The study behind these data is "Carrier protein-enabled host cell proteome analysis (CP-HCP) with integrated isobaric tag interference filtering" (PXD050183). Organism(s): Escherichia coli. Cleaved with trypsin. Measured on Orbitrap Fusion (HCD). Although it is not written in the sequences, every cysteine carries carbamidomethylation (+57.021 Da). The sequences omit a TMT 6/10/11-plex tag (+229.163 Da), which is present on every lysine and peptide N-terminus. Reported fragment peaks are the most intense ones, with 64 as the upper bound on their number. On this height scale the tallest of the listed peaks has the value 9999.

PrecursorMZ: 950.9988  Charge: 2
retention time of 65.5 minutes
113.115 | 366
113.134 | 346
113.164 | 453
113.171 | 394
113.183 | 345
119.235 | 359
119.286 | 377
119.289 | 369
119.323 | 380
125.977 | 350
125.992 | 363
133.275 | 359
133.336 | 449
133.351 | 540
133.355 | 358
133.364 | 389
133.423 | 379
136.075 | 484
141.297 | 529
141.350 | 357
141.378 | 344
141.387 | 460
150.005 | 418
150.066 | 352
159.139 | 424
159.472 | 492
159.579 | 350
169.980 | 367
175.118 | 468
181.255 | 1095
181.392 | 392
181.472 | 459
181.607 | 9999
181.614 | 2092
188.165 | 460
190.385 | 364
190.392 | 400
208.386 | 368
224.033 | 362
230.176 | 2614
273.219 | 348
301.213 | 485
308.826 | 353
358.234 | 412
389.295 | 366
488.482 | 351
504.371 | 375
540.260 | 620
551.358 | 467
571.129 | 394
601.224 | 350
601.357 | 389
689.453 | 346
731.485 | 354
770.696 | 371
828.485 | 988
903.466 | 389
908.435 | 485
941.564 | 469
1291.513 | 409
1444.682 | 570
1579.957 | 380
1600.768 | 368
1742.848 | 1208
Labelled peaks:
mz,ion
175.118,y1 +R
540.260,y4 +YAM
1444.682,y13
1600.768,y15 +GV
301.213,b1 +A
358.234,b2 +G
601.357,b5 +VGS
828.485,b7 +VQ
941.564,b8 +L
136.075,Imm-Y
Best match: AGVGSVQLFGSEYAMR (prob. 0.85)
Chemical formula: C81[13C]4H134N21[15N]O25S; Calculated mass: 1899.9716 Da; Matched intensity: 13%; Bond coverage: 8 of 15; Precursor neutral mass: 1899.983 Da; Residues whose order the peaks leave open: G4-S5, V6-Q7, F9-E12, Y13-M15